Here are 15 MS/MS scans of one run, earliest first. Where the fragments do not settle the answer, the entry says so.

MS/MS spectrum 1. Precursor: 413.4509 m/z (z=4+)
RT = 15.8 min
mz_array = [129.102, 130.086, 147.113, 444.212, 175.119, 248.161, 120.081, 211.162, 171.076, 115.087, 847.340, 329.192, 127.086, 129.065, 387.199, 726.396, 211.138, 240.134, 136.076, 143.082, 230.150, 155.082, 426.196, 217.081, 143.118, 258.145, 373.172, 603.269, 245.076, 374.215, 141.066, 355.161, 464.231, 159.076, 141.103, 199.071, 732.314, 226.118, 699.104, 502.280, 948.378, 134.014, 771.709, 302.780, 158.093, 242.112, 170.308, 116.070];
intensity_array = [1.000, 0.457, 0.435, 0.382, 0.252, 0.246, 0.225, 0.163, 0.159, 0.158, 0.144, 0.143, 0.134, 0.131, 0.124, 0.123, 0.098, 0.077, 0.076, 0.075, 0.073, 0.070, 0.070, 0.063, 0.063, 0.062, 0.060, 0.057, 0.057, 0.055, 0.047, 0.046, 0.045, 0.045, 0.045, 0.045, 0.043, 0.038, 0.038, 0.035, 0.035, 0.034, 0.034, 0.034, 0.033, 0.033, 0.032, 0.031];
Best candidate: KEDALN[Deamidated]ETRESETK
Assignment confidence: leaning
Peak annotations:
y2-NH3 2+: 116.070
y1-H2O: 129.102
y1-NH3: 130.086
y1: 147.113
a2: 230.150
b2-H2O: 240.134
y2: 248.161
b2: 258.145
b3-H2O: 355.161
b3: 373.172
ETR internal: 387.199
b4-H2O: 426.196
b4: 444.212
y4: 464.231

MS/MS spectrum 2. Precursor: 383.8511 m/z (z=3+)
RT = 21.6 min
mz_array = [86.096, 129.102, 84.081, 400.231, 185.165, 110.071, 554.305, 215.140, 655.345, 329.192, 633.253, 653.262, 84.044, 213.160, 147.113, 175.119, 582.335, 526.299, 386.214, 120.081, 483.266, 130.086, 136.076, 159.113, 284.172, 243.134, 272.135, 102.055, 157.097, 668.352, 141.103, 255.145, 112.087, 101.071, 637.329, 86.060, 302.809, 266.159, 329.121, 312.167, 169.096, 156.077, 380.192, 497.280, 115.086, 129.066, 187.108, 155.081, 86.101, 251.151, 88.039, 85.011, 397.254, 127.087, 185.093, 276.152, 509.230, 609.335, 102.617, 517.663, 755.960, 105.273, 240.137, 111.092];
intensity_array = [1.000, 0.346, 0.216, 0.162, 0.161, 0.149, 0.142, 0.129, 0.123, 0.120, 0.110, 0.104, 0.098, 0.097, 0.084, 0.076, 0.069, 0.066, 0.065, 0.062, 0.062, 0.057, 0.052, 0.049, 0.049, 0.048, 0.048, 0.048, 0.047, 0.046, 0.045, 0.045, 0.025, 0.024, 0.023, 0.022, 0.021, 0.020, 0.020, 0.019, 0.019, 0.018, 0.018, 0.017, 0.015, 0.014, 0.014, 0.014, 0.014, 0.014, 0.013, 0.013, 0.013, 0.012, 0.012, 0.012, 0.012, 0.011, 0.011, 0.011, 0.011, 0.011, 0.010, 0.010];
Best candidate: SPESC[Carbamidomethyl]SKPEK picked at isotope +1
Assignment confidence: tentative
Peak annotations:
immonium E-H2O: 84.044
immonium K-NH3: 84.081
immonium E: 102.055
y1-H2O: 129.102
y1-NH3: 130.086
y1: 147.113
a2: 157.097
b2: 185.093
y3 2+: 187.108
y4 2+: 251.151
y2: 276.152

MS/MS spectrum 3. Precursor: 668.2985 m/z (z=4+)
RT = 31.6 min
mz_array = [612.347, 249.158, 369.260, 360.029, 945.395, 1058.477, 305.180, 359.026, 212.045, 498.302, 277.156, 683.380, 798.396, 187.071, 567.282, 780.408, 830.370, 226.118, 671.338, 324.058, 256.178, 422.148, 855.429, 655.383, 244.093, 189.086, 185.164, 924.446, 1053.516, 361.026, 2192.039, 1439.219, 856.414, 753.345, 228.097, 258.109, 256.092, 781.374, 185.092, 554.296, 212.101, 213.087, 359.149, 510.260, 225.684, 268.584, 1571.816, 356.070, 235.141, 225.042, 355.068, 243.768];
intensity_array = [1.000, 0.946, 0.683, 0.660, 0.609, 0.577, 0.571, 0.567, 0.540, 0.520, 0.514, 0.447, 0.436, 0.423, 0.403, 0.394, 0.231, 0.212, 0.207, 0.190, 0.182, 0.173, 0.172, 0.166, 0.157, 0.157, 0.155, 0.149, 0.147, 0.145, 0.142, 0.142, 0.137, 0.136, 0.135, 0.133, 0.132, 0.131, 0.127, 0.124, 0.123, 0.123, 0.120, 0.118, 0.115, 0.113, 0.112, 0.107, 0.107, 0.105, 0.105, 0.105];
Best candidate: RVIENADGSEEETDTRDADFN[Deamidated]GTK
Assignment confidence: fairly confident
Peak annotations:
ADG internal: 244.093
b2: 256.178
y3: 305.180
b3: 369.260
b4: 498.302
y5: 567.282
b5: 612.347
a6: 655.383
b6: 683.380
y7: 753.345
b7-H2O: 780.408
b7-NH3: 781.374
b7: 798.396
b8: 855.429
b9-H2O: 924.446

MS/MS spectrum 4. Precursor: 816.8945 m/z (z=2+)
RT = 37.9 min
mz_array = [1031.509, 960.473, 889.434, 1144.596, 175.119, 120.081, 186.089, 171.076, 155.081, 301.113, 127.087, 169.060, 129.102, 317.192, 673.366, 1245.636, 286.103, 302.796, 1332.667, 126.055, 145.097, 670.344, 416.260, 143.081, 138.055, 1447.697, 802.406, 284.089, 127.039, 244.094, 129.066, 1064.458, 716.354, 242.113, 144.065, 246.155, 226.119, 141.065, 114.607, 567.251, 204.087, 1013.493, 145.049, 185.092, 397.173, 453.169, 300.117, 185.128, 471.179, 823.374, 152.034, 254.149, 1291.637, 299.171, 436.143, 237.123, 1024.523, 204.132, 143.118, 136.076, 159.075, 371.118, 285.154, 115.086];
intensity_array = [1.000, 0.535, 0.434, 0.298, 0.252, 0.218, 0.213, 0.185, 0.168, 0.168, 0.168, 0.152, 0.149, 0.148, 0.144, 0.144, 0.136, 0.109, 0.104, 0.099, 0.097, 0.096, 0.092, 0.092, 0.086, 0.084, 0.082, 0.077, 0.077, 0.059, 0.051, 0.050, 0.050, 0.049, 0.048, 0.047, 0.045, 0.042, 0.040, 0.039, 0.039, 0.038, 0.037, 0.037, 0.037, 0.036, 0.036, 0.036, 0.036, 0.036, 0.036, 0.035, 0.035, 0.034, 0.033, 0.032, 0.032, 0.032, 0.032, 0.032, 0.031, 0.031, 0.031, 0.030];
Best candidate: GQDSTIAASEQ[Deamidated]QVAAR
Assignment confidence: tentative
Other contenders: GQDSTIAASEQQ[Deamidated]VAAR, tentative
These differ only in where the modification sits.
Peak annotations for the leading candidate:
AA-CO internal: 115.086
AS-H2O internal: 141.065
AA internal: 143.081
AS internal: 159.075
b2-NH3: 169.060
y1: 175.119
IA internal: 185.128
b2: 186.089
QD internal: 244.094
y2: 246.155
b3-NH3: 284.089
QVA internal: 299.171
b3: 301.113
y3: 317.192
b4-NH3: 371.118
y4: 416.260
b5-H2O: 471.179
y6: 673.366
y7: 802.406
y8: 889.434
y9: 960.473
y10-H2O: 1013.493
y10: 1031.509
y11: 1144.596
y12: 1245.636
y13: 1332.667
y14: 1447.697

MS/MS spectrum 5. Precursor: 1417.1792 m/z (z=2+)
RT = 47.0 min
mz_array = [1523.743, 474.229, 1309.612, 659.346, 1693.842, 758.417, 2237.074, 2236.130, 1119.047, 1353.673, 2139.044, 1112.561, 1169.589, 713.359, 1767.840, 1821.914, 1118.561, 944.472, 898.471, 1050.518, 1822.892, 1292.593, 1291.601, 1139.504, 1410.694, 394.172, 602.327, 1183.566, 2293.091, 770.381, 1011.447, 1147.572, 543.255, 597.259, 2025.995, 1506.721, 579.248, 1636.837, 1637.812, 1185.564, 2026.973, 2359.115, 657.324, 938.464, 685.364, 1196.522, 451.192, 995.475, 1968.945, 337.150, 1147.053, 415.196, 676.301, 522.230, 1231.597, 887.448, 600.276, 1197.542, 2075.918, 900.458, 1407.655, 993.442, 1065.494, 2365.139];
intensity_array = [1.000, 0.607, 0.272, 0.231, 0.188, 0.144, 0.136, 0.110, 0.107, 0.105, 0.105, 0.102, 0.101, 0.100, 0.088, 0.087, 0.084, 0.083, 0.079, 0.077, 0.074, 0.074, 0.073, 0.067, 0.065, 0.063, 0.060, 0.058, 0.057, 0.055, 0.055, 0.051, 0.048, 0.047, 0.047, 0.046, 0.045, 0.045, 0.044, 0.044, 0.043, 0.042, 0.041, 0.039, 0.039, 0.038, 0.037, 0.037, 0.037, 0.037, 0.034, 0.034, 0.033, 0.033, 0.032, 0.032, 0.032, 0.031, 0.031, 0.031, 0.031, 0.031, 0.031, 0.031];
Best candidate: GPPGPVGPPGSNGPVGEPGPEGPAGNDGTPGR picked at isotope +2
Assignment confidence: tentative
Other contenders: VFNFSTSHIFETRVAGRMVADMC[Carbamidomethyl]R picked at isotope +2, doubtful
Different peptides fit this precursor.
Peak annotations for the leading candidate:
b8: 659.346
b11: 900.458
precursor-NH3 2+: 1407.655
y23: 2075.918

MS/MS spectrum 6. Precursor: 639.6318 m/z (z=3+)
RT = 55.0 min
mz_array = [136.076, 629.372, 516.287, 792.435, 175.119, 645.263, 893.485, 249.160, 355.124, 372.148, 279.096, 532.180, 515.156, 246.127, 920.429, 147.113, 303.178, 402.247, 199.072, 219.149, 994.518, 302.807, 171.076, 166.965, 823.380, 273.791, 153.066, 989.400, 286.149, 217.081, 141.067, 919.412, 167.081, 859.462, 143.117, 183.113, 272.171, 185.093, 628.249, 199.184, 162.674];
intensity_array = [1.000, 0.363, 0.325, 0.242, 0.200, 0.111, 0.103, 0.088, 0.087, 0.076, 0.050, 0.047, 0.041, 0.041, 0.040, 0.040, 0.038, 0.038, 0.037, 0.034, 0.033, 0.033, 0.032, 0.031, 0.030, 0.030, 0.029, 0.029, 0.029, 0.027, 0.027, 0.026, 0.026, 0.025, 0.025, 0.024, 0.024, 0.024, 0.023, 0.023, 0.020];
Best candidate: QDQC[Carbamidomethyl]IYN[Deamidated]TTYLNVQR
Assignment confidence: leaning
Other contenders: QDQC[Carbamidomethyl]IYNTTYLNVQR picked at isotope +1, doubtful
The extra dalton could be deamidation or an isotope peak.
Peak annotations for the leading candidate:
immonium Y: 136.076
y1: 175.119
N[Deamidated]T-H2O internal: 199.072
N[Deamidated]T internal: 217.081
YN[Deamidated] internal: 279.096
y2-NH3: 286.149
y2: 303.178
b3-NH3: 355.124
b3: 372.148
y3: 402.247
b4-NH3: 515.156
y4: 516.287
b4: 532.180
b5-NH3: 628.249
y5: 629.372
b5: 645.263
y6: 792.435
y7: 893.485
y8: 994.518

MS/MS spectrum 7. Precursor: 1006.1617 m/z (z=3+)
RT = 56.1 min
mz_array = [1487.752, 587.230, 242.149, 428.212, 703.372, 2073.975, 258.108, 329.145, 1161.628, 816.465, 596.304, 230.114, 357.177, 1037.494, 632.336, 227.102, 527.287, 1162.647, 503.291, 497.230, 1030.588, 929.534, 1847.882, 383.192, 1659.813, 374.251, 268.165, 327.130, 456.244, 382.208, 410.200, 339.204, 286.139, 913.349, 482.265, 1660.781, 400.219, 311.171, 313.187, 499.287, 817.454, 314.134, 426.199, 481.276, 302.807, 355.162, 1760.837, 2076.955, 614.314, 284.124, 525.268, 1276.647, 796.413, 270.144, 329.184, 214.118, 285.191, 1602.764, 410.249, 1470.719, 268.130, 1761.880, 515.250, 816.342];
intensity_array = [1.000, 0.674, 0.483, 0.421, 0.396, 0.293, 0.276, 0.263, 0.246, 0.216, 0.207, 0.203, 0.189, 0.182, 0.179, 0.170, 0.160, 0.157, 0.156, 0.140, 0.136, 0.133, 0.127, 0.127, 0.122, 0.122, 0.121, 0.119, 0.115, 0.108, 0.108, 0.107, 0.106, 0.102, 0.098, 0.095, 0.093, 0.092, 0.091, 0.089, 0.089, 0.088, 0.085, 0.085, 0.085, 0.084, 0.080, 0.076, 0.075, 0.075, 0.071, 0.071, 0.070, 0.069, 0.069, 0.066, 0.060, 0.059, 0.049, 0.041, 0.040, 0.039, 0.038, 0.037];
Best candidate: VAAANVSVTQPESTGDPNN[Deamidated]MTLLAEEARK picked at isotope +2
Assignment confidence: fairly confident
Peak annotations:
NV internal: 214.118
PE internal: 227.102
TQ internal: 230.114
b3: 242.149
a4: 285.191
VTQ-H2O internal: 311.171
b4: 313.187
PES internal: 314.134
DPN internal: 327.130
VTQ internal: 329.184
QPE internal: 355.162
y3: 374.251
y7-NH3 2+: 400.219
b5-NH3: 410.200
y4: 503.291
PESTGD internal: 587.230
b7-NH3: 596.304
y5: 632.336
y6: 703.372
b9-NH3: 796.413
y7: 816.465
y8: 929.534
y9: 1030.588
y19 2+: 1037.494
y10: 1161.628
y11: 1276.647
y13-NH3: 1470.719
y13: 1487.752
y14: 1602.764
y15: 1659.813
y16: 1760.837
y17: 1847.882
y19: 2073.975

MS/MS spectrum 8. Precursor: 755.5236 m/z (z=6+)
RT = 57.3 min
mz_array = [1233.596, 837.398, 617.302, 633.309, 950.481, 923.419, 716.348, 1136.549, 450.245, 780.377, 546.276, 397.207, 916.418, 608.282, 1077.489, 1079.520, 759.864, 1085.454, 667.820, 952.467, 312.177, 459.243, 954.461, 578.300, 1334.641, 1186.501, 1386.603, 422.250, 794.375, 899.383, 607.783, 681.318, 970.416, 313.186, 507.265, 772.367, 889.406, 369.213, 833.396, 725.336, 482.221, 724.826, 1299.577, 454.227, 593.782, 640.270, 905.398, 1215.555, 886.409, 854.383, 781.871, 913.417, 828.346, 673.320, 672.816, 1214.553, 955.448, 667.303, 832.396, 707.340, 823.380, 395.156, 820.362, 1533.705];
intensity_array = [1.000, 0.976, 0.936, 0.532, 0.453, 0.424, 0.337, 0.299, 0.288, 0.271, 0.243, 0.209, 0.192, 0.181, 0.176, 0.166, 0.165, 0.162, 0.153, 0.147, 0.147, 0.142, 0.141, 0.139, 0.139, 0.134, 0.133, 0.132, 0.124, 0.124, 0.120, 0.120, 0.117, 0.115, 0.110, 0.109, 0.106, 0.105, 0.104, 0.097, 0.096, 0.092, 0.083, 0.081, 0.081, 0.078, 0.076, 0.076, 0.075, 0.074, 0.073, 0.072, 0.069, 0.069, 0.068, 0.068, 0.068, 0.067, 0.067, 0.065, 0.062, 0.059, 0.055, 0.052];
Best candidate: none found

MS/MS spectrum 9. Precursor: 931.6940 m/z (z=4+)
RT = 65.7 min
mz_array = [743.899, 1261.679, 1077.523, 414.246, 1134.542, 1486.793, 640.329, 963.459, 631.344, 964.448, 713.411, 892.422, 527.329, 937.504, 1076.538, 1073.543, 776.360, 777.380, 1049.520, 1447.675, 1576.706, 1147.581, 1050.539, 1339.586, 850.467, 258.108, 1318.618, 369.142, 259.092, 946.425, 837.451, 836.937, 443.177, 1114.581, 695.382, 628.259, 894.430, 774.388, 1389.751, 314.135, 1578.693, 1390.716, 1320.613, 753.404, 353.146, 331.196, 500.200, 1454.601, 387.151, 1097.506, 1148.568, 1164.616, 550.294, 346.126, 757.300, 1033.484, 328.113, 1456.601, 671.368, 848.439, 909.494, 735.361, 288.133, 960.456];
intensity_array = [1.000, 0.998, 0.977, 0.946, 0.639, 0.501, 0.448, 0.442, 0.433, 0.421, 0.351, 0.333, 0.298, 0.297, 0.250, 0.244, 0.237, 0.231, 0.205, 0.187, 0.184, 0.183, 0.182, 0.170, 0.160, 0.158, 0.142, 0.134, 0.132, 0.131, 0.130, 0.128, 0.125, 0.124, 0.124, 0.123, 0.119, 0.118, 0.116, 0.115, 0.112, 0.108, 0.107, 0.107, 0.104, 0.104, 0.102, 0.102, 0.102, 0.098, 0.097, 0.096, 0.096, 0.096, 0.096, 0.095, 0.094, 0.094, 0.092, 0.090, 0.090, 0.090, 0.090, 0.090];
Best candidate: LEDRFN[Deamidated]STLGPSEEQEESWPGAPGGLSHWLPAAR picked at isotope +2
Assignment confidence: fairly confident
Peak annotations:
EQ internal: 258.108
EE internal: 259.092
PSE internal: 314.135
SEE-H2O internal: 328.113
SEE internal: 346.126
EEQ-H2O internal: 369.142
EEQ internal: 387.151
y4: 414.246
PSEE internal: 443.177
y5: 527.329
y12 2+: 631.344
y14 2+: 695.382
y6: 713.411
y15 2+: 743.899
b6: 776.360
y16 2+: 836.937
y7: 850.467
y8: 937.504
b8-H2O: 946.425
b8: 964.448
a9: 1049.520
y20 2+: 1073.543
b9: 1077.523
b10: 1134.542
y11: 1164.616
y12: 1261.679
b12: 1318.618
y14: 1389.751
b13: 1447.675
y15: 1486.793
b14: 1576.706

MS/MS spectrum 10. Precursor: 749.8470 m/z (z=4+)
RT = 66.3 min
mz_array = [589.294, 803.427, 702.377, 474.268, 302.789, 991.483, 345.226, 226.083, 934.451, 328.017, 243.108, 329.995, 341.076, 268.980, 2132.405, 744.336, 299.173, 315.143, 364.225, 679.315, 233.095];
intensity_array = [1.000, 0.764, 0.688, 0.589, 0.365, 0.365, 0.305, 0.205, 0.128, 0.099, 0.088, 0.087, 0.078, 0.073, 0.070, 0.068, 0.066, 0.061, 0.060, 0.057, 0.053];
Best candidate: AINQGNYGWQAGN[Deamidated]HSAFWGMTLDEGIR picked at isotope +2
Assignment confidence: doubtful
Other contenders: AINQGN[Deamidated]YGWQAGNHSAFWGMTLDEGIR picked at isotope +2, doubtful; AINQGNYGWQAGNHSAFWGMTLDEGIR picked at isotope +3, doubtful; AINQGNYGWQ[Deamidated]AGNHSAFWGMTLDEGIR picked at isotope +2, doubtful
The extra dalton could be deamidation or an isotope peak.
Peak annotations for the leading candidate:
MT internal: 233.095
NQ internal: 243.108
b3: 299.173
WQ internal: 315.143
y3: 345.226
y4: 474.268
y5: 589.294
y6: 702.377
b7-NH3: 744.336
y7: 803.427
y8: 934.451
y9: 991.483

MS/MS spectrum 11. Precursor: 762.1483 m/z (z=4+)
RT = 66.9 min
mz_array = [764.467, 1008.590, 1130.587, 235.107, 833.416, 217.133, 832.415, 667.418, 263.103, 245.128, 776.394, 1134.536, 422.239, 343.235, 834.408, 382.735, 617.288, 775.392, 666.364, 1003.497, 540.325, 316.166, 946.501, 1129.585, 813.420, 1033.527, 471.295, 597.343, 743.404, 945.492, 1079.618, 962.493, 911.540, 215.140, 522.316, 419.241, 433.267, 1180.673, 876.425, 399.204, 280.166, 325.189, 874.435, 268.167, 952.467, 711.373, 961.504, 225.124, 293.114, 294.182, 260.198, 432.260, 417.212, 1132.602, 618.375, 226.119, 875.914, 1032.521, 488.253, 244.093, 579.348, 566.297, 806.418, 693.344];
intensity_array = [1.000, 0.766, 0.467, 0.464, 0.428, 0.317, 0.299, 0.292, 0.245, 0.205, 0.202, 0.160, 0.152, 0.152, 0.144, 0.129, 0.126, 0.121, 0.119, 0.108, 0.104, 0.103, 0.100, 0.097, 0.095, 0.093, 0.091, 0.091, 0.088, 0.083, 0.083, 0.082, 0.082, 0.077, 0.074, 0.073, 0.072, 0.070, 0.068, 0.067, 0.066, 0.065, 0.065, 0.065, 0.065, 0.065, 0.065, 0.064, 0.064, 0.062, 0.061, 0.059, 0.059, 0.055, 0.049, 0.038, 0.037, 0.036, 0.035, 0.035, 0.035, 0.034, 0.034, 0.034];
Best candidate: KGKN[Deamidated]GGPAYEMPAFTAELTAPFPPVGAPVK picked at isotope +2
Assignment confidence: fairly confident
Peak annotations:
GPA internal: 226.119
APV internal: 268.167
PPV internal: 294.182
PAF internal: 316.166
PVGA internal: 325.189
y3: 343.235
y8 2+: 382.735
PAFT internal: 417.212
PPVGA internal: 422.239
y5: 471.295
PAFTA internal: 488.253
y11 2+: 540.325
y7: 667.418
b8: 711.373
y8: 764.467
b9: 874.435
b17 2+: 875.914
y9: 911.540
y19-H2O 2+: 946.501
b10: 1003.497
y10: 1008.590
y11: 1079.618
b11: 1134.536
y12: 1180.673

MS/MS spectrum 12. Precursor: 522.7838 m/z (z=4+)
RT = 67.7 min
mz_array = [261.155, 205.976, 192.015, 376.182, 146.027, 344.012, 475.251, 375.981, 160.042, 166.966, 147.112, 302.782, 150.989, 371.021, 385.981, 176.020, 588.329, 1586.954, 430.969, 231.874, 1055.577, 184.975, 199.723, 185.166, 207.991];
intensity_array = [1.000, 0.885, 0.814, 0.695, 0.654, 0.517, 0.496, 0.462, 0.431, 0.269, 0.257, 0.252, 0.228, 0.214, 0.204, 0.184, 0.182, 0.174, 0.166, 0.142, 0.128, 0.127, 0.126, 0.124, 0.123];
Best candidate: DDFKGLQHLYALVLVN[Deamidated]NK
Assignment confidence: fairly confident
Other contenders: DDFKGLQHLYALVLVNN[Deamidated]K, doubtful
These differ only in where the modification sits.
Peak annotations for the leading candidate:
y1: 147.112
y2: 261.155
y3: 376.182
y4: 475.251
y5: 588.329

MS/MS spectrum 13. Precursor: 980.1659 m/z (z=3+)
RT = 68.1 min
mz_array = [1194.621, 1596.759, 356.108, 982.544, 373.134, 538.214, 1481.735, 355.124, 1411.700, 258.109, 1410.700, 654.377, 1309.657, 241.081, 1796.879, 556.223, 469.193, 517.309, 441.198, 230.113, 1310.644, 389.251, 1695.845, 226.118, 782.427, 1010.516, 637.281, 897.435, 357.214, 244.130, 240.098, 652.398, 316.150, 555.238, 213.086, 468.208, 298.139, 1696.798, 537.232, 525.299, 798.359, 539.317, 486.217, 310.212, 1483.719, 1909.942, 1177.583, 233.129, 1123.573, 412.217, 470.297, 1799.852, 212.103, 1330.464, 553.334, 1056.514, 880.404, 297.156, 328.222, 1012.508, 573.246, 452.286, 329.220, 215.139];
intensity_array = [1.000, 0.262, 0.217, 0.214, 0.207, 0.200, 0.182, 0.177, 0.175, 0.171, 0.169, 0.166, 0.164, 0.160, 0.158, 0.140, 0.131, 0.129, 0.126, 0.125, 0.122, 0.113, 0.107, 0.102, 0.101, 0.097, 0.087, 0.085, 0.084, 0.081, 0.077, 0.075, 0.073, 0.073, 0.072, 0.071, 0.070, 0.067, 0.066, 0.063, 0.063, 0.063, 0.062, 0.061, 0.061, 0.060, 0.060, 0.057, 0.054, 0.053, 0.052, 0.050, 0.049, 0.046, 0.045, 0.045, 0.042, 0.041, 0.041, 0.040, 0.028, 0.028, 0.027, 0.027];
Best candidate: QEDLSVGSVLLTVN[Deamidated]ATDPDSLQHQTIR picked at isotope +1
Assignment confidence: fairly confident
Peak annotations:
DP internal: 213.086
LT internal: 215.139
SVG-H2O internal: 226.118
a2: 230.113
b2-H2O: 240.098
b2-NH3: 241.081
SVG internal: 244.130
b2: 258.109
DLS-H2O internal: 298.139
LLT-H2O internal: 310.212
DLS internal: 316.150
LLT internal: 328.222
b3-H2O: 355.124
b3-NH3: 356.108
LSVG internal: 357.214
b3: 373.134
y3: 389.251
b4-H2O: 468.208
b4-NH3: 469.193
b4: 486.217
y4: 517.309
b5-H2O: 555.238
b5-NH3: 556.223
b5: 573.246
y5: 654.377
y6: 782.427
b8-H2O: 798.359
b9-H2O: 897.435
y8: 982.544
b10-H2O: 1010.516
y10-NH3: 1177.583
y10: 1194.621
y11: 1309.657
y12: 1410.700
y12 M+1: 1411.700
y13: 1481.735
y14: 1596.759
y15: 1695.845
y16: 1796.879
y17: 1909.942

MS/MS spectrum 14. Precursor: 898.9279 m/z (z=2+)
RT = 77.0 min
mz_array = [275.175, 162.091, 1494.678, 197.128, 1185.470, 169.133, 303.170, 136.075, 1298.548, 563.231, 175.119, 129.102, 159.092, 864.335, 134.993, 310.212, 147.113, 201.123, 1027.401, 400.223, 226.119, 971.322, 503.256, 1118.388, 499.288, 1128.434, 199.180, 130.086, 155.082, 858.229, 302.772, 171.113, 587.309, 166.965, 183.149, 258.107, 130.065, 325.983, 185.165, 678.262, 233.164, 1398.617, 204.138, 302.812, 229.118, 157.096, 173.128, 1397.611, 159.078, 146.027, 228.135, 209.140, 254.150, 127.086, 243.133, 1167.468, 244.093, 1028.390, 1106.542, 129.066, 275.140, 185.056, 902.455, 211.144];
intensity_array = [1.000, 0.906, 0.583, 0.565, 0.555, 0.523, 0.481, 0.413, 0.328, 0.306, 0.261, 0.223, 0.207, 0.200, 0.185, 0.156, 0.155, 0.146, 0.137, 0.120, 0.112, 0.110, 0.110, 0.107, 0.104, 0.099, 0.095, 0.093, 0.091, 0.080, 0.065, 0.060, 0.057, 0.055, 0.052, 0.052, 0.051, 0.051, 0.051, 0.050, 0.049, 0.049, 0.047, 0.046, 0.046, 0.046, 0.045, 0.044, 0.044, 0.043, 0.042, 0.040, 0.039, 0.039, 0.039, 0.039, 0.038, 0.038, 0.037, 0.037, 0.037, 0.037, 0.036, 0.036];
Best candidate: [Delta:H(2)C(2)]-IYPVLGTYWDNC[Carbamidomethyl]NR
Assignment confidence: fairly confident
Peak annotations:
immonium Y: 136.075
GT internal: 159.078
immonium W: 159.092
PV-CO internal: 169.133
LG internal: 171.113
y1: 175.119
PV internal: 197.128
a2: 275.175
b2: 303.170
PVL internal: 310.212
b3: 400.223
b4: 499.288
y4: 563.231
y5: 678.262
y6: 864.335
y7: 1027.401
y8: 1128.434
y9-H2O: 1167.468
y9: 1185.470
y10: 1298.548
y11: 1397.611
y11 M+1: 1398.617
y12: 1494.678

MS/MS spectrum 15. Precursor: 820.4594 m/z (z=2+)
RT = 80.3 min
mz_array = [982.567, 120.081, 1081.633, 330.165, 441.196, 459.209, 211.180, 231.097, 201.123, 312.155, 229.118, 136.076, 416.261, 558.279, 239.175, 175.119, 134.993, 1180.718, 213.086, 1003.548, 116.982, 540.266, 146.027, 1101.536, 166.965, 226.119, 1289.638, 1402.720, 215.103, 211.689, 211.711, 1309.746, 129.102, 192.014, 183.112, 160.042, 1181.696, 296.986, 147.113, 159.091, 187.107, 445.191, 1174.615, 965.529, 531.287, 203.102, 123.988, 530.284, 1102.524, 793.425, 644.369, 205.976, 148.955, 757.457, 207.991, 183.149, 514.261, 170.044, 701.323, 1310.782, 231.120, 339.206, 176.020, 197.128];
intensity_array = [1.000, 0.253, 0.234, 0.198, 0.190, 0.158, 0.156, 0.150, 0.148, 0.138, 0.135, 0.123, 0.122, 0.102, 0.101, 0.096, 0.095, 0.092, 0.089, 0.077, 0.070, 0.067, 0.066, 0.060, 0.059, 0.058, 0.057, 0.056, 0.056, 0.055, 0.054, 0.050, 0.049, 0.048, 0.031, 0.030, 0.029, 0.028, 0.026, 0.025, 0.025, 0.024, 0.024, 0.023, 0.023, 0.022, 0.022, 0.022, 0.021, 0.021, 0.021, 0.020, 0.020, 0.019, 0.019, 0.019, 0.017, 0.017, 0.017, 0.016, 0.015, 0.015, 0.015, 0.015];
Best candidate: N[Deamidated]LTEVVPQLLDQLR picked at isotope +1
Assignment confidence: fairly confident
Peak annotations:
y1: 175.119
VP internal: 197.128
a2: 201.123
TE-CO internal: 203.102
TE-H2O internal: 213.086
PQ internal: 226.119
b2: 229.118
TE internal: 231.097
b3-H2O: 312.155
b3: 330.165
y3: 416.261
b4-H2O: 441.196
b4: 459.209
y4-NH3: 514.261
a5: 530.284
y4: 531.287
b5-H2O: 540.266
b5: 558.279
y5: 644.369
y6: 757.457
y8: 982.567
y9: 1081.633
y11: 1309.746

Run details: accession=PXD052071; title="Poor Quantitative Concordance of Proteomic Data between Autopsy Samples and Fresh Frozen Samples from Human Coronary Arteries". Taxonomy: Homo sapiens. Experimental condition: material: left anterior descending coronary artery, proximal segment. Proteins were cut into peptides with trypsin. MS2 spectra: HCD, acquired on Q Exactive HF.